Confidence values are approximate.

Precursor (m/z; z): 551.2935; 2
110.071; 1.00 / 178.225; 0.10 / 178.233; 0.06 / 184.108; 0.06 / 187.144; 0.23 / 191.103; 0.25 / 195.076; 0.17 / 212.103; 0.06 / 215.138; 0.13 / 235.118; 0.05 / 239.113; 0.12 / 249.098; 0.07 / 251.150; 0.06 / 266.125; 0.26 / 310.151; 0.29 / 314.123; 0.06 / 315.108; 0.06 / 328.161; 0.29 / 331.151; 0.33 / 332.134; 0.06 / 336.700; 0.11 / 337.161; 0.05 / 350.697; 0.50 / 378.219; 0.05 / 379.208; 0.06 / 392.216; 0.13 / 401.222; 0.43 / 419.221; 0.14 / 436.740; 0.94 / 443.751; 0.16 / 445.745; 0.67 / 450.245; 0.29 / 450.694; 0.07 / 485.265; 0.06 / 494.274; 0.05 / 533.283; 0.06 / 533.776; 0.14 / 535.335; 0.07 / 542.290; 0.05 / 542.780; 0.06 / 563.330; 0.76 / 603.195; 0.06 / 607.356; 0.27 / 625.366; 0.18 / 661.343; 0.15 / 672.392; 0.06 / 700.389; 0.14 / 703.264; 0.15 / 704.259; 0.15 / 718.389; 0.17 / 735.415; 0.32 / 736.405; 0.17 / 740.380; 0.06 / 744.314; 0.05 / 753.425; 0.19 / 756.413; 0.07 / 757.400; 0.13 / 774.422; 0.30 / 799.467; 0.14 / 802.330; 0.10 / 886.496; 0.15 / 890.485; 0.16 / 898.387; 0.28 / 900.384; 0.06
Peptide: NPHQALLHTA
Assignment confidence: 99%
Molecular formula: C48H76N16O14
Monoisotopic mass: 1100.5727 Da
Explained intensity: 59%
Cleavages seen: 7 of 9
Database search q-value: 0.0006
Termini: one end was not made by the enzyme
Interpreted peaks:
- imm(H), 110.071
- a2, 184.108
- y2, 191.103
- b2-NH3, 195.076
- b2, 212.103
- internal PH, 235.118
- internal HT, 239.113
- internal LH, 251.150
- internal HQ, 266.125
- y3-H2O, 310.151
- y3, 328.161
- b3-H2O, 331.151
- b3-NH3, 332.134
- internal HQA, 337.161
- y8-H2O^2, 436.740
- y8^2, 445.745
- internal HQAL, 450.245
- y9-H2O^2, 485.265
- y9^2, 494.274
- precursor-H2O^2, 542.290
- precursor-NH3^2, 542.780
- y6-H2O, 607.356
- y6, 625.366
- b6, 661.343
- y7-H2O, 735.415
- y7-NH3, 736.405
- y7, 753.425
- b7-H2O, 756.413
- b7-NH3, 757.400
- b7, 774.422
- y8, 890.485

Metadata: The sample originates from Homo sapiens. Sample conditions: material: ErbB2 immunoprecipitate, gel band. Enzyme: trypsin. Data were collected with HCD fragmentation on Orbitrap Fusion.